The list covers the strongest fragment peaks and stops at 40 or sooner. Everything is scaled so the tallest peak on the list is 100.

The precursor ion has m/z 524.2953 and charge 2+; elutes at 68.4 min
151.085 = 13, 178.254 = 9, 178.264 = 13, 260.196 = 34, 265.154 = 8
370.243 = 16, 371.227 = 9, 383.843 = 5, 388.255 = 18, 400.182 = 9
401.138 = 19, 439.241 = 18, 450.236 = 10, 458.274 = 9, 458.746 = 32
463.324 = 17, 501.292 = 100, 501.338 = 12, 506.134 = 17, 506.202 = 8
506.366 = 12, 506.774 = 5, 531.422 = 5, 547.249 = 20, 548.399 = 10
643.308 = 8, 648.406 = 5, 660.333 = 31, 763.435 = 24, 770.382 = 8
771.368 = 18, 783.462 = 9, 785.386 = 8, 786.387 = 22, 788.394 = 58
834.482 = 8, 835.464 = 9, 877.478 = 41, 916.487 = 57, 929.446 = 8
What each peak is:
260.196  y2 +KI
388.255  y3 +Q
501.338  y4 +I
648.406  y5 +F
763.435  y6 +D
877.478  y7 +N
439.241  y7++
400.182  b4
547.249  b5 +F
660.333  b6 +I
788.394  b7 +Q
916.487  b8 +K
458.746  b8++
370.243  y3-H2O
371.227  y3-NH3
643.308  b6-NH3
770.382  b7-H2O
771.368  b7-NH3
450.236  b8-NH3++
Putative IDs:
* GLNDFIQKI 99%
Modified residues: none
Calculated mass: 1046.5760 Da
Mass error: +0.0 ppm
Share of listed intensity explained: 58%
Cleavages seen: 7 of 8
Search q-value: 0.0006
Protein's organism: Homo sapiens
Observed mass: 1046.576 Da

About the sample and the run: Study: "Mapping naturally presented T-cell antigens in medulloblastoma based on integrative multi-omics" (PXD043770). The sample derives from Homo sapiens. The sample: material: brain tumor tissue; clinical group: medulloblastoma; extract: HLA class I immunoprecipitation (W6/32). Undigested sample; no protease applied. Recorded with CID fragmentation (instrument: Orbitrap Fusion Lumos).